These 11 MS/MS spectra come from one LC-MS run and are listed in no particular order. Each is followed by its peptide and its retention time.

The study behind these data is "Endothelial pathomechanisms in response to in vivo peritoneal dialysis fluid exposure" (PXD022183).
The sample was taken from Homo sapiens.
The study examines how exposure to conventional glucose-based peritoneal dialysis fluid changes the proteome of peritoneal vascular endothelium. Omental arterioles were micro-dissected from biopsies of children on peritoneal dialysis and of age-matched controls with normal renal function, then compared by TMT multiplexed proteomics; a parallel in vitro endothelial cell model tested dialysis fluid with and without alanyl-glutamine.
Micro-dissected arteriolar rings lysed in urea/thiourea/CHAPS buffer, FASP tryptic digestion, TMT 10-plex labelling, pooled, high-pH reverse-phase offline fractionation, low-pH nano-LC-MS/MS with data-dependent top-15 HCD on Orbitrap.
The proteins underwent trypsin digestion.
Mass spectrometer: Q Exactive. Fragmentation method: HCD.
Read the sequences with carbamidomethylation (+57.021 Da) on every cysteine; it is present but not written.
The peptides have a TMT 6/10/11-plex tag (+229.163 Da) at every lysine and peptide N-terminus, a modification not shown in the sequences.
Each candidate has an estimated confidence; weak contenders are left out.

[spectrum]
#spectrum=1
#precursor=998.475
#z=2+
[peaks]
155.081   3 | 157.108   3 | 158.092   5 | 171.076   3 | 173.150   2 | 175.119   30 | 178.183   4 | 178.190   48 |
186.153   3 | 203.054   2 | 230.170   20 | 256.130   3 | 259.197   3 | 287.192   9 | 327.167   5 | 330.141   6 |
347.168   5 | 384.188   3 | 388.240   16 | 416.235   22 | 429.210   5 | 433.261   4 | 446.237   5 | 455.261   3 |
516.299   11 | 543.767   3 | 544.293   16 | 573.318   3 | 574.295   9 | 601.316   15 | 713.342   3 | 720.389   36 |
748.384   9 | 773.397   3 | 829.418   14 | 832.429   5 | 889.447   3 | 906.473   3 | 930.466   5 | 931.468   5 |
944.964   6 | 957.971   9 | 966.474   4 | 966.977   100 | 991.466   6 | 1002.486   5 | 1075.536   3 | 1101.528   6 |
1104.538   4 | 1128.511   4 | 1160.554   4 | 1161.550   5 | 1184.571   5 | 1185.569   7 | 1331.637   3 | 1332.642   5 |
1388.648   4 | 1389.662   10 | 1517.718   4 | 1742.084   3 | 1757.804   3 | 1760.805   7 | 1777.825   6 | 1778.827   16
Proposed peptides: {"GEQGFM(ox)GNTGPTGAVGDR": 0.99}
Fragment ions: {"175.119": "y1", "347.168": "y3", "446.237": "y4", "574.295": "y6", "829.418": "y9", "930.466": "y10", "1101.528": "y12", "287.192": "b1", "416.235": "b2", "544.293": "b3", "601.316": "b4", "748.384": "b5", "157.108": "y1-H2O", "158.092": "y1-NH3", "330.141": "y3-NH3", "429.210": "y4-NH3", "1184.571": "y13-CH4SO", "1331.637": "y14-CH4SO", "1388.648": "y15-CH4SO", "1002.486": "b8-CH4SO", "1160.554": "b10-CH4SO", "259.197": "a1", "388.240": "a2", "516.299": "a3", "573.318": "a4", "720.389": "a5", "966.474": "precursor-CH4SO(2+)", "256.130": "int TGP", "327.167": "int PTGA", "230.170": "tag ion", "931.468": "y10 isotope", "1161.550": "b10-CH4SO isotope", "1185.569": "y13-CH4SO isotope"}
RT (min): 46.3

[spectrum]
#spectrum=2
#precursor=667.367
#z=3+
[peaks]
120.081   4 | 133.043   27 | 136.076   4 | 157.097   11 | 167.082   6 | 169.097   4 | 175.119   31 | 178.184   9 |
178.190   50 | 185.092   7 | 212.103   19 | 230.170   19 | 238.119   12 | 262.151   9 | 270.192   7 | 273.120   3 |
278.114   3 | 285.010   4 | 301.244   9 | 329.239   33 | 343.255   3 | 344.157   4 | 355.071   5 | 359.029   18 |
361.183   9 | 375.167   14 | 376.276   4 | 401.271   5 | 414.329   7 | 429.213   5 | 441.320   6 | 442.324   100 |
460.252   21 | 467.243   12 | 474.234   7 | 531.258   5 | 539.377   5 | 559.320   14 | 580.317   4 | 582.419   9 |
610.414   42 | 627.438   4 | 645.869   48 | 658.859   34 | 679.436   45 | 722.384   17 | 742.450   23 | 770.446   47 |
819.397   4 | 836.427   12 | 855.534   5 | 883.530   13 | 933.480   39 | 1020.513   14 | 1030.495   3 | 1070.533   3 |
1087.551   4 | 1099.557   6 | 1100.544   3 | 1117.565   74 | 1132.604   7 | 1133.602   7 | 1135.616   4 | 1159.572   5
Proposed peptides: {"VIPACLPSPNYVVADR": 0.99}
Fragment ions: {"175.119": "y1", "361.183": "y3", "460.252": "y4", "559.320": "y5", "722.384": "y6", "836.427": "y7", "933.480": "y8", "467.243": "y8(2+)", "1020.513": "y9", "1117.565": "y10", "329.239": "b1", "442.324": "b2", "539.377": "b3", "610.414": "b4", "770.446": "b5", "883.530": "b6", "273.120": "y2-NH3", "344.157": "y3-NH3", "819.397": "y7-NH3", "1099.557": "y10-H2O", "1100.544": "y10-NH3", "301.244": "a1", "414.329": "a2", "582.419": "a4", "742.450": "a5", "855.534": "a6", "157.097": "int PS-CO", "167.082": "int PS-H2O", "169.097": "int PA", "185.092": "int PS", "212.103": "int PN", "278.114": "int NY", "375.167": "int PNY", "474.234": "int PNYV", "133.043": "imm C(cam)", "136.076": "imm Y", "230.170": "tag ion"}
RT (min): 91.5

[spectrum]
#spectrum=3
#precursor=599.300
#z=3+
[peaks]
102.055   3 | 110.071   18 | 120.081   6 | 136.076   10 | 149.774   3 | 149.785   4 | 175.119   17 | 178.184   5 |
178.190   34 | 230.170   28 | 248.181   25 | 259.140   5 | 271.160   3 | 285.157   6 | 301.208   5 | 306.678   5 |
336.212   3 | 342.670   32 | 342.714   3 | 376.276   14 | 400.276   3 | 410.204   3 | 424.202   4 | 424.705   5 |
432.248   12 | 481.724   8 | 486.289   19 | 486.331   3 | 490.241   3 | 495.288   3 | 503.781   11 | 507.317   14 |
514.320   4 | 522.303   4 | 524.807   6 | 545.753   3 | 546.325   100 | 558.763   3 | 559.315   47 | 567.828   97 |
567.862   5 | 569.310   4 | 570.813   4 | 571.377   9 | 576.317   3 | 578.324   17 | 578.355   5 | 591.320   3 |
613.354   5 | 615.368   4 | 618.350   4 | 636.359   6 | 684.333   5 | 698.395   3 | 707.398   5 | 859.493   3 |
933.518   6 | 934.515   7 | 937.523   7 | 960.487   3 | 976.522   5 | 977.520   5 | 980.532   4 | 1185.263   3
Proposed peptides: {"AMHDYNQAEMK": 0.99}
Fragment ions: {"376.276": "y1", "507.317": "y2", "636.359": "y3", "707.398": "y4", "301.208": "b1", "432.248": "b2", "569.310": "b3", "285.157": "b3(2+)", "684.333": "b4", "342.670": "b4(2+)", "424.202": "b5(2+)", "618.350": "y3-H2O", "102.055": "imm E", "110.071": "imm H", "136.076": "imm Y", "230.170": "tag ion"}
RT (min): 47.5

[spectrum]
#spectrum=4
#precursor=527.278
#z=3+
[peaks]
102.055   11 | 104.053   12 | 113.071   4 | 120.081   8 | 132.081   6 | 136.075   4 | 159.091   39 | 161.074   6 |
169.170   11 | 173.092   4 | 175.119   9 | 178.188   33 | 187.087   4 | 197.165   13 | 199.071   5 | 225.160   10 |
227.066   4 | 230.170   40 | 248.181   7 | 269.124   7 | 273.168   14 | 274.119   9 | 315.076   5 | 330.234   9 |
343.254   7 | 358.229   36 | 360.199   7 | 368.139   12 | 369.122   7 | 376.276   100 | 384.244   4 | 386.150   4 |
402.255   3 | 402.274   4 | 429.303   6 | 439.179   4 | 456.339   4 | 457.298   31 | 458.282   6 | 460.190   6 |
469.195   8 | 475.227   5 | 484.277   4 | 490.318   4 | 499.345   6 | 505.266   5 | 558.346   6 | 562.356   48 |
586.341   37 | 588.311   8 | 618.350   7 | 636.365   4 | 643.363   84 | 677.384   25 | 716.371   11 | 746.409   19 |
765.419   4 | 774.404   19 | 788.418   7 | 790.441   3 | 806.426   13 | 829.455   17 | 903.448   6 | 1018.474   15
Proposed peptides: {"QVEGMEDWK": 0.99}
Fragment ions: {"376.276": "y1", "562.356": "y2", "677.384": "y3", "806.426": "y4", "358.229": "b1", "457.298": "b2", "586.341": "b3", "643.363": "b4", "774.404": "b5", "903.448": "b6", "1018.474": "b7", "273.168": "y2-NH3(2+)", "788.418": "y4-H2O", "330.234": "a1", "429.303": "a2", "558.346": "a3", "746.409": "a5", "102.055": "imm E", "104.053": "imm M", "159.091": "imm W", "230.170": "tag ion"}
RT (min): 74.1

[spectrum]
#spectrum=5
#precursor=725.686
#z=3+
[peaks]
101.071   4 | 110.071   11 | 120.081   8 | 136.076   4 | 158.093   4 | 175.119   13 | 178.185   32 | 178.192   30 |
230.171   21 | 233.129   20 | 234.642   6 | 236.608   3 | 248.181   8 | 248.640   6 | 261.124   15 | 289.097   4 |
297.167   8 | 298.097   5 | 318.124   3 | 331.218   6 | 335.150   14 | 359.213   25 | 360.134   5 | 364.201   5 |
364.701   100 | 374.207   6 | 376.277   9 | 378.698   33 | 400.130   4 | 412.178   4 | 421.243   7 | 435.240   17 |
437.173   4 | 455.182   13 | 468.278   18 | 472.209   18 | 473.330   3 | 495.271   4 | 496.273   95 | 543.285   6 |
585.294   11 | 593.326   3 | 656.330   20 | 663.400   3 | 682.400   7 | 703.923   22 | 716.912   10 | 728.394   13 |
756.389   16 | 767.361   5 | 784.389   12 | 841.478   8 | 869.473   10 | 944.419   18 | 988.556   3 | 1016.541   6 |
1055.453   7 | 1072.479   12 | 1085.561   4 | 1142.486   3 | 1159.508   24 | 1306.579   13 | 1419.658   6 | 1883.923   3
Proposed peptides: {"EHPYLFSQCQAIHCR": 0.99}
Fragment ions: {"175.119": "y1", "335.150": "y2", "472.209": "y3", "236.608": "y3(2+)", "585.294": "y4", "656.330": "y5", "784.389": "y6", "944.419": "y7", "1072.479": "y8", "1159.508": "y9", "1306.579": "y10", "1419.658": "y11", "359.213": "b1", "496.273": "b2", "248.640": "b2(2+)", "593.326": "b3", "297.167": "b3(2+)", "756.389": "b4", "378.698": "b4(2+)", "869.473": "b5", "435.240": "b5(2+)", "1016.541": "b6", "158.093": "y1-NH3", "318.124": "y2-NH3", "455.182": "y3-NH3", "767.361": "y6-NH3", "1055.453": "y8-NH3", "1142.486": "y9-NH3", "1085.561": "b7-H2O", "543.285": "b7-H2O(2+)", "331.218": "a1", "468.278": "a2", "728.394": "a4", "841.478": "a5", "233.129": "int PY-CO", "261.124": "int PY", "289.097": "int QC", "298.097": "int HC", "360.134": "int CQA", "374.207": "int PYL", "101.071": "imm Q", "110.071": "imm H", "120.081": "imm F", "136.076": "imm Y", "230.171": "tag ion"}
RT (min): 56.7

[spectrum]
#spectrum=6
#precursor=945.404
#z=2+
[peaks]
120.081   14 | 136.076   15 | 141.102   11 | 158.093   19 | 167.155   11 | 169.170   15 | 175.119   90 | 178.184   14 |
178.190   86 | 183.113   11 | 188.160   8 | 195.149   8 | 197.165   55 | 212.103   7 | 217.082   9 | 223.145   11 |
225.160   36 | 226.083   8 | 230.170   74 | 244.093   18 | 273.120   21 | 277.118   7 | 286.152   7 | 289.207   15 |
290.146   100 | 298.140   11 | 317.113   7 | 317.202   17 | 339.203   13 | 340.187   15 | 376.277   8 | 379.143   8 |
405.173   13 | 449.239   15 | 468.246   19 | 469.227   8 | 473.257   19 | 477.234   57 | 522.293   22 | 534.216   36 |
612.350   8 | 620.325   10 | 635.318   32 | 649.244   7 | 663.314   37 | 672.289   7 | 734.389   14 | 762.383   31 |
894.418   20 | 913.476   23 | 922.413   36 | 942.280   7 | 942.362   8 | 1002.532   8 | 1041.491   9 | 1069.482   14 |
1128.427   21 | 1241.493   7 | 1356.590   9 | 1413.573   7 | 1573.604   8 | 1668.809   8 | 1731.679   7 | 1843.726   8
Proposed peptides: {"SCWVCFATDEDDR": 0.99}
Fragment ions: {"175.119": "y1", "290.146": "y2", "405.173": "y3", "534.216": "y4", "649.244": "y5", "1128.427": "y9", "1413.573": "y11", "1573.604": "y12", "317.202": "b1", "477.234": "b2", "663.314": "b3", "762.383": "b4", "922.413": "b5", "1069.482": "b6", "1356.590": "b9", "158.093": "y1-NH3", "273.120": "y2-NH3", "289.207": "a1", "449.239": "a2", "635.318": "a3", "734.389": "a4", "894.418": "a5", "1041.491": "a6", "217.082": "int TD", "379.143": "int CFA", "120.081": "imm F", "230.170": "tag ion"}
RT (min): 82.1

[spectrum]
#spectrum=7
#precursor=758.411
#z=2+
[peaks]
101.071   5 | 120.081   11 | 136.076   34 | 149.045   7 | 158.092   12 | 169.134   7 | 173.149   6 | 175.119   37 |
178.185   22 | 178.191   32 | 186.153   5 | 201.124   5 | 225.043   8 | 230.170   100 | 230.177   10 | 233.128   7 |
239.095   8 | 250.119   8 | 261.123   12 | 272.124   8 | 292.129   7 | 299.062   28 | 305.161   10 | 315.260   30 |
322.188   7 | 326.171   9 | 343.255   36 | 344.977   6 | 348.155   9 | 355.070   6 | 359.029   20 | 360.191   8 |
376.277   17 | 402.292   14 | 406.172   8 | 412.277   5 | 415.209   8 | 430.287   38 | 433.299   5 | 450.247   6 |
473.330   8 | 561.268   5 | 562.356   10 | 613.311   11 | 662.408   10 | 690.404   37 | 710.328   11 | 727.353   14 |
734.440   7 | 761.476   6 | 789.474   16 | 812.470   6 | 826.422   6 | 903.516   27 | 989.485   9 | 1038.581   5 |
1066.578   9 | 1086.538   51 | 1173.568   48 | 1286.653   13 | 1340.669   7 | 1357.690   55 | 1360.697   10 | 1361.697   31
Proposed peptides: {"LSPYVNYQFR": 0.99}
Fragment ions: {"175.119": "y1", "322.188": "y2", "450.247": "y3", "613.311": "y4", "727.353": "y5", "826.422": "y6", "989.485": "y7", "1086.538": "y8", "1173.568": "y9", "343.255": "b1", "430.287": "b2", "690.404": "b4", "789.474": "b5", "903.516": "b6", "1066.578": "b7", "158.092": "y1-NH3", "305.161": "y2-NH3", "710.328": "y5-NH3", "412.277": "b2-H2O", "315.260": "a1", "402.292": "a2", "662.408": "a4", "761.476": "a5", "1038.581": "a7", "233.128": "int PY-CO", "261.123": "int PY", "292.129": "int YQ", "348.155": "int SPY", "360.191": "int PYV", "406.172": "int NYQ", "101.071": "imm Q", "120.081": "imm F", "136.076": "imm Y", "230.170": "tag ion"}
RT (min): 82.5

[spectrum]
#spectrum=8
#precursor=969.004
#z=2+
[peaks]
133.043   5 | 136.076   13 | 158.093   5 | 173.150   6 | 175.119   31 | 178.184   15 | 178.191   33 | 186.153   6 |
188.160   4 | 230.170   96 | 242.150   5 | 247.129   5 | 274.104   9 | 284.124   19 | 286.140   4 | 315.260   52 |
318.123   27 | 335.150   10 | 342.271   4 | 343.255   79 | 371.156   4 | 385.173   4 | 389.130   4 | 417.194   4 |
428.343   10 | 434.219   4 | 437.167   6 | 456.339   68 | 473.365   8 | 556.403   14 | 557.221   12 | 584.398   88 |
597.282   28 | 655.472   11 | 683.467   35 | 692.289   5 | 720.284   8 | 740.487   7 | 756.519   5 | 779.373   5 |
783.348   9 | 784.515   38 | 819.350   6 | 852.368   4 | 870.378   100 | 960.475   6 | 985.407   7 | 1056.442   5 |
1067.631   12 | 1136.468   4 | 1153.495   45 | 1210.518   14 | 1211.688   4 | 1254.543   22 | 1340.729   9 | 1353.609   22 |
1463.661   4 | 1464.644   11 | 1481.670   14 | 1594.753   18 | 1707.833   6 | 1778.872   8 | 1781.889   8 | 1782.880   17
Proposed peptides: {"LLQVTPADSGEYVCR": 0.99}
Fragment ions: {"175.119": "y1", "335.150": "y2", "434.219": "y3", "597.282": "y4", "783.348": "y6", "870.378": "y7", "985.407": "y8", "1056.442": "y9", "1153.495": "y10", "1254.543": "y11", "1353.609": "y12", "1481.670": "y13", "1594.753": "y14", "343.255": "b1", "456.339": "b2", "584.398": "b3", "683.467": "b4", "784.515": "b5", "1067.631": "b8", "1211.688": "b10", "1340.729": "b11", "158.093": "y1-NH3", "318.123": "y2-NH3", "417.194": "y3-NH3", "852.368": "y7-H2O", "1136.468": "y10-NH3", "1463.661": "y13-H2O", "1464.644": "y13-NH3", "315.260": "a1", "428.343": "a2", "556.403": "a3", "655.472": "a4", "756.519": "a5", "242.150": "int LQ", "274.104": "int ADS", "284.124": "int PAD", "371.156": "int PADS", "385.173": "int TPAD", "389.130": "int DSGE", "437.167": "int SGEY", "557.221": "int PADSGE", "133.043": "imm C(cam)", "136.076": "imm Y", "230.170": "tag ion"}
RT (min): 80.5

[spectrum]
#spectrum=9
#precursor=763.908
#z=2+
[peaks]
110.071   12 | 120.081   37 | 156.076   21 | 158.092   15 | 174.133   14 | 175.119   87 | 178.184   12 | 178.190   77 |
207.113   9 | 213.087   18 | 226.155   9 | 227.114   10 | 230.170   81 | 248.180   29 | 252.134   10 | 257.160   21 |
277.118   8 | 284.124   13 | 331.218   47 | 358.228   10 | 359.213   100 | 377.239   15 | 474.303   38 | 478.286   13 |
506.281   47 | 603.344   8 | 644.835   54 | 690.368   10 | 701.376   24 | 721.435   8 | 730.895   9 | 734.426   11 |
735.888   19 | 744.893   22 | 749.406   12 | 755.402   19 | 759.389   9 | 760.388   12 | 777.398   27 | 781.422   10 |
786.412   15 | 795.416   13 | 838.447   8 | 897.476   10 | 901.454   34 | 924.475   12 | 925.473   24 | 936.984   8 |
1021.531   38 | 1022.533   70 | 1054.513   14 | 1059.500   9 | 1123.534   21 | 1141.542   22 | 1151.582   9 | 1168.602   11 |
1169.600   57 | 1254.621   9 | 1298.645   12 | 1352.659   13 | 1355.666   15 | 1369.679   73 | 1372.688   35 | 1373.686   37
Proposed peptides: {"EFPSSFESLVR": 0.99}
Fragment ions: {"175.119": "y1", "474.303": "y4", "1021.531": "y9", "1168.602": "y10", "359.213": "b1", "506.281": "b2", "690.368": "b4", "777.398": "b5", "924.475": "b6", "158.092": "y1-NH3", "257.160": "y2-NH3", "1151.582": "y10-NH3", "759.389": "b5-H2O", "331.218": "a1", "478.286": "a2", "749.406": "a5", "120.081": "imm F", "230.170": "tag ion"}
RT (min): 96.2

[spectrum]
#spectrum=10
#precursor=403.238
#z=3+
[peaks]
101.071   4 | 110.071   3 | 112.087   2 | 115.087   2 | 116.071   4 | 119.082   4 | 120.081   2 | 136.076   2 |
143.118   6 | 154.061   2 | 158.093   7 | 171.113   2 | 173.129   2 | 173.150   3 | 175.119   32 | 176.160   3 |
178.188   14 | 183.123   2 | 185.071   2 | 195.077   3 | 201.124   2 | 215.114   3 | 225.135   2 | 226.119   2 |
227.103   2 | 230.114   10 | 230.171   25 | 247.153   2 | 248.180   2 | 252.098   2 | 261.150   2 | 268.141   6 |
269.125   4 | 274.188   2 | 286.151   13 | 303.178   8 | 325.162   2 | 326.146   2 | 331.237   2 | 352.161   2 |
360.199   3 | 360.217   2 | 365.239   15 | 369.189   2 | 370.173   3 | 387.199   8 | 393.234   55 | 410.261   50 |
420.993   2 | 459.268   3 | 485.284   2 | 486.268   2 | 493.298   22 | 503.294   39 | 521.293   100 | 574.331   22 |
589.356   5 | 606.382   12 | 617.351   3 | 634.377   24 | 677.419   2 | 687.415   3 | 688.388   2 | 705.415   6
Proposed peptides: {"YQLAVTQR": 0.99}
Fragment ions: {"175.119": "y1", "303.178": "y2", "503.294": "y4", "574.331": "y5", "687.415": "y6", "393.234": "b1", "521.293": "b2", "634.377": "b3", "705.415": "b4", "158.093": "y1-NH3", "286.151": "y2-NH3", "387.199": "y3-NH3", "485.284": "y4-H2O", "486.268": "y4-NH3", "617.351": "b3-NH3", "688.388": "b4-NH3", "365.239": "a1", "493.298": "a2", "606.382": "a3", "677.419": "a4", "143.118": "int AV-CO", "171.113": "int AV", "173.129": "int VT-CO", "201.124": "int VT", "230.114": "int TQ", "101.071": "imm Q", "112.087": "imm R-NH3", "136.076": "imm Y", "230.171": "tag ion"}
RT (min): 56.0

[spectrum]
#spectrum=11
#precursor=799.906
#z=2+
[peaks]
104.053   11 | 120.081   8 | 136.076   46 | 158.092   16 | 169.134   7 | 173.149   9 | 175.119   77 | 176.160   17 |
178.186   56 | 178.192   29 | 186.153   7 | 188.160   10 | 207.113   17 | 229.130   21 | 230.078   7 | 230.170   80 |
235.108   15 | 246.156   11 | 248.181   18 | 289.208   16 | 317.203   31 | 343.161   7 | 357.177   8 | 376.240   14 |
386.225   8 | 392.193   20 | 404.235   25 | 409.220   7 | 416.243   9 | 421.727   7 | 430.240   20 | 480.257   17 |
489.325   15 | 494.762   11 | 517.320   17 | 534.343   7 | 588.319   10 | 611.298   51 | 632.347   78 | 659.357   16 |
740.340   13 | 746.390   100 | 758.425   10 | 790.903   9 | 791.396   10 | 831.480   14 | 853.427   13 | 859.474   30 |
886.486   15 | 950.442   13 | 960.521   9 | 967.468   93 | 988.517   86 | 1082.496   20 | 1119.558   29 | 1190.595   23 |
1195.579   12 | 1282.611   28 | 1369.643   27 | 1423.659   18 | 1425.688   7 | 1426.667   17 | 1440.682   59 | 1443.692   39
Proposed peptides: {"SSLDNIEMAYAR": 0.99}
Fragment ions: {"175.119": "y1", "246.156": "y2", "409.220": "y3", "480.257": "y4", "611.298": "y5", "740.340": "y6", "853.427": "y7", "967.468": "y8", "1082.496": "y9", "1195.579": "y10", "1282.611": "y11", "317.203": "b1", "404.235": "b2", "517.320": "b3", "632.347": "b4", "746.390": "b5", "859.474": "b6", "988.517": "b7", "1119.558": "b8", "1190.595": "b9", "158.092": "y1-NH3", "229.130": "y2-NH3", "392.193": "y3-NH3", "950.442": "y8-NH3", "386.225": "b2-H2O", "289.208": "a1", "376.240": "a2", "489.325": "a3", "831.480": "a6", "960.521": "a7", "790.903": "precursor-H2O(2+)", "791.396": "precursor-NH3(2+)", "207.113": "int AY-CO", "230.078": "int DN", "235.108": "int AY", "343.161": "int LDN", "357.177": "int NIE", "104.053": "imm M", "136.076": "imm Y", "230.170": "tag ion"}
RT (min): 76.1